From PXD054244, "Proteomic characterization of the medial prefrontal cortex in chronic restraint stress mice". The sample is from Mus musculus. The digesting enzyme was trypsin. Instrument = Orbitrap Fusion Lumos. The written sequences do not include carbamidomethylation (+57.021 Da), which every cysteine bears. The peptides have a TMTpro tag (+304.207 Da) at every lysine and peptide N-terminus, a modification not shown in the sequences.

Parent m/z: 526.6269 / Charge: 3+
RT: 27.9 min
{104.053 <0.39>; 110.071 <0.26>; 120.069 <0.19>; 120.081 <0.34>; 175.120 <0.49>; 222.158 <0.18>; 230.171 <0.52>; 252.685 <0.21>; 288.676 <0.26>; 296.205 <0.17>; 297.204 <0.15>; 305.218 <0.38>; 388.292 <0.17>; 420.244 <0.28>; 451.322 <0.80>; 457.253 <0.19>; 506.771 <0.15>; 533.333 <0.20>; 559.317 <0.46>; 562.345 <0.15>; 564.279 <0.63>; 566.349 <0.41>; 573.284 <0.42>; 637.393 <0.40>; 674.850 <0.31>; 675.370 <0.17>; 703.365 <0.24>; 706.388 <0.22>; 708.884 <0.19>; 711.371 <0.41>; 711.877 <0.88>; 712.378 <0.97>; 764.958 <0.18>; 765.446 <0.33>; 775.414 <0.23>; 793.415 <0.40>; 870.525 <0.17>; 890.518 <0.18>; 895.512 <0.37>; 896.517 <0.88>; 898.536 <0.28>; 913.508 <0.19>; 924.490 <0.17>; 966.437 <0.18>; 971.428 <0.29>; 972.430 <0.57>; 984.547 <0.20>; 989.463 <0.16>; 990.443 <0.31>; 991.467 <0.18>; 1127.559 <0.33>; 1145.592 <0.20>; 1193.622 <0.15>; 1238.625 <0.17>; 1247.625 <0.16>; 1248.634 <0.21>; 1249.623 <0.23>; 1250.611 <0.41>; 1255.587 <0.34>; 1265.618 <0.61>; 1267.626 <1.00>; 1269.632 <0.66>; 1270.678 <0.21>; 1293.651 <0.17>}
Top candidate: RDFSMADK, probability 95%
Mods: only the fixed ones | Error: +3.8 ppm | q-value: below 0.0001 | Source protein: Coatomer subunit beta' (Copb2, O55029) | Position in protein: 601-608 | Species: Mus musculus | Precursor neutral mass: 1576.859 Da | Order not shown by the fragments: R1-D2, F3-M5
Fragment annotation: 104.05 Imm-M, 120.08 Imm-F, 288.68 b2++, 305.22 whole tag, 451.32 y1, 506.77 b6++, 559.32 b2-NH3, 564.28 b7++, 566.35 y2, 637.39 y3, 706.39 b3-NH3, 793.42 b4-NH3, 1127.56 b7